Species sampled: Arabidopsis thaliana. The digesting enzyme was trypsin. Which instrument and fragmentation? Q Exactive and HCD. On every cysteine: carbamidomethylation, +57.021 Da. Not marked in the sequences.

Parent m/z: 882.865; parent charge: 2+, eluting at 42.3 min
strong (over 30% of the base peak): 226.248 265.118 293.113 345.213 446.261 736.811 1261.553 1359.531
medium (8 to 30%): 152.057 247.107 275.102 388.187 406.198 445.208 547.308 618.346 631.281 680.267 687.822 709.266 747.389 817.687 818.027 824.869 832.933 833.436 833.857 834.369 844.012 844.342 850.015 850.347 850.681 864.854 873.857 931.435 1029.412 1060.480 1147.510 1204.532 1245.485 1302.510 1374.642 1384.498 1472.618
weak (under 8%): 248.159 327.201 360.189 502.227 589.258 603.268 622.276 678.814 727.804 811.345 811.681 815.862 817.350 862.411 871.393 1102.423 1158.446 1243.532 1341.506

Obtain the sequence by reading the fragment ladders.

The neutral mass is 1763.715 Da for the 2+ precursor at m/z 882.865.

y-ion series, C-terminus onward, starting at 19.018 (water plus a proton):
y2 248.159: +229.141 = a gap (could be K + T, in either order)
y3 345.213: +97.054 = P
y4 446.261: +101.048 = T
y5 547.308: +101.047 = T
y6 618.346: +71.038 = A
y7 747.389: +129.043 = E
y8 862.411: +115.022 = D
y9 1029.412: +167.001 = S(+79.97)
y10 1158.446: +129.034 = E
y11 1245.485: +87.039 = S
y12 1302.510: +57.025 = G
y13 1359.531: +57.021 = G
y14 1472.618: +113.087 = L/I
MH+ minus the last y ion: 292.10 = a gap (could be E + Y, in either order)

b series, N-terminal end first, starting from the mass of a proton (1.007):
b2 293.113: +292.106 = a gap (could be E + Y, in either order)
b3 406.198: +113.085 = L/I

From these steps alone: [292.106 Da]LGGSES(+79.97)DEATTP[229.141 Da]. Read L as L or I.

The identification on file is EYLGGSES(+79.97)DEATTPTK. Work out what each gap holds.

292.106 Da is EY, whose residues add up to 292.106.
229.141 Da is TK, whose residues add up to 229.143.
The whole peptide comes to 1763.714 Da, against 1763.715 measured.

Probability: 99%
Peak identities: 345.21 (y3) | 293.11 (b2) | 1359.53 (y13) | 736.81 (y14^2+) | 265.12 (a2) | 1261.55 (y13-H3PO4) | 446.26 (y4) | 388.19 (b3-H2O) | 1302.51 (y12) | 687.82 (y14-H3PO4^2+) | 547.31 (y5) | 618.35 (y6) | 1029.41 (y9) | 1204.53 (y12-H3PO4) | 873.86 (parent-H2O^2+) | 1060.48 (y10-H3PO4) | 1245.49 (y11) | 275.10 (b2-H2O) | 680.27 (y13^2+) | 631.28 (y13-H3PO4^2+) | 1147.51 (y11-H3PO4) | 445.21 (b4-H2O) | 1472.62 (y14) | 406.20 (b3) | 747.39 (y7) | 931.44 (y9-H3PO4) | 1374.64 (y14-H3PO4) | 248.16 (y2) | 502.23 (b5-H2O) | 727.80 (y14-H2O^2+) | 862.41 (y8) | 1158.45 (y10) | 589.26 (b6-H2O) | 327.20 (y3-H2O)